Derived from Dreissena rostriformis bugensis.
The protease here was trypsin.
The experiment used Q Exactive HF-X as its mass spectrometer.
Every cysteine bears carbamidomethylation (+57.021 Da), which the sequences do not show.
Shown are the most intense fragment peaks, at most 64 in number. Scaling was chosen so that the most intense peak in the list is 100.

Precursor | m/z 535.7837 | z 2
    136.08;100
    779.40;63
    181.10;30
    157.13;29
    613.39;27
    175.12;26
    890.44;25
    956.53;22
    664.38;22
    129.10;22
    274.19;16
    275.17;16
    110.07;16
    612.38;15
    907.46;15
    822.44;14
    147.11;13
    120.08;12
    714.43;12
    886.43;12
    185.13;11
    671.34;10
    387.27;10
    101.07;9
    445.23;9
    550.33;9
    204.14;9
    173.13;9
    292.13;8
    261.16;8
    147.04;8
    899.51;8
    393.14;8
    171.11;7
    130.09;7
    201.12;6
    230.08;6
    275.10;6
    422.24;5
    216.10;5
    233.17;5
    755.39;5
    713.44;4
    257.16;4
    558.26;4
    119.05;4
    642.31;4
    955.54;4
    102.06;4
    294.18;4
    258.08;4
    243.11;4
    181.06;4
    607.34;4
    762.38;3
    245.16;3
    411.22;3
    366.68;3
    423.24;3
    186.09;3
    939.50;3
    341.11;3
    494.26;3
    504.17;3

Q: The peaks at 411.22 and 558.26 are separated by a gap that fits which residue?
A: Between the peaks lies a gap of 147.04, matching methionine (M) with oxidation, for which the residue mass is 147.04.

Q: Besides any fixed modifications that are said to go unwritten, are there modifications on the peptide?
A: Yes. Modification(s): oxidation on M6.

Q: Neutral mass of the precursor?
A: Subtract 1.00728 from the m/z and multiply the result by 2: 1069.553 Da.

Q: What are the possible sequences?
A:
1) ALSQLM(ox)TYK 0.99

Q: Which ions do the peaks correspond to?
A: 147.11 y1; 411.22 y3; 558.26 y4; 671.34 y5; 886.43 y7; 185.13 b2; 129.10 y1-H2O; 130.09 y1-NH3; 822.44 y7-CH4SO; 157.13 a2; 101.07 immonium Q; 136.08 immonium Y

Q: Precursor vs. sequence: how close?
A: The theoretical value, m/z 535.7812, yields a relative error of +4.7 ppm.